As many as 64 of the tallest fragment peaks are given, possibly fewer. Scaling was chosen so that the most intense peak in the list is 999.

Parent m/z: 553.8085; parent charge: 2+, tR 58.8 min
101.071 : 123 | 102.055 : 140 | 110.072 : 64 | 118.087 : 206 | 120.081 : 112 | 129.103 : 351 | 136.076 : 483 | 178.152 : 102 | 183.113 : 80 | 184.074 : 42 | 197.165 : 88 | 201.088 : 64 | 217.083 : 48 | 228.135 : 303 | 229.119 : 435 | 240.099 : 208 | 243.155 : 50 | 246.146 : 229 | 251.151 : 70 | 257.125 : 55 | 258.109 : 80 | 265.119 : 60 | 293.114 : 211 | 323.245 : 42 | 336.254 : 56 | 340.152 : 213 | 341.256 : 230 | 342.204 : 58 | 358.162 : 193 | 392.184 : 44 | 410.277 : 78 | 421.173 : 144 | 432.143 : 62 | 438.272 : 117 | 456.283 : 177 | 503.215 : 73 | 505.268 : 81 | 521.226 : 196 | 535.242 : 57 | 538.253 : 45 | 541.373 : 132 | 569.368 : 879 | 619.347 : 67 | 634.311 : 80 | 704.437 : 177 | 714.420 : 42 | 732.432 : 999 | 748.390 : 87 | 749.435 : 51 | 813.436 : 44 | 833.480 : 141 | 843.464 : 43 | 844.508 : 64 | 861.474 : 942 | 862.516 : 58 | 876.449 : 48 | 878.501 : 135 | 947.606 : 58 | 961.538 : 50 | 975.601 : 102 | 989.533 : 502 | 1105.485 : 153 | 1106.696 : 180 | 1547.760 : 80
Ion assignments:
118.087 → y1
246.146 → y2
878.501 → y7
229.119 → b2
456.283 → b4
619.347 → b5
732.432 → b6
861.474 → b7
989.533 → b8
228.135 → y2-H2O
358.162 → y3-NH3
634.311 → y5-NH3
438.272 → b4-H2O
714.420 → b6-H2O
843.464 → b7-H2O
102.055 → a1
704.437 → a6
833.480 → a7
961.538 → a8
240.099 → int(EQ-H2O)
258.109 → int(EQ)
101.071 → immonium Q
136.076 → immonium Y
Proposed sequence: EVVKYLEQV (prob. 55%); else EVVKYLQEV (prob. 20%)
Observed mass: 1105.602 Da

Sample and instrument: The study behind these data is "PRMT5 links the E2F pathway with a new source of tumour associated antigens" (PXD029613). Sample origin: Homo sapiens. Sample details: strain: HCT116; material: colon cancer cells. The peptides went into the measurement without being digested by a protease. Which instrument? Orbitrap Fusion Lumos.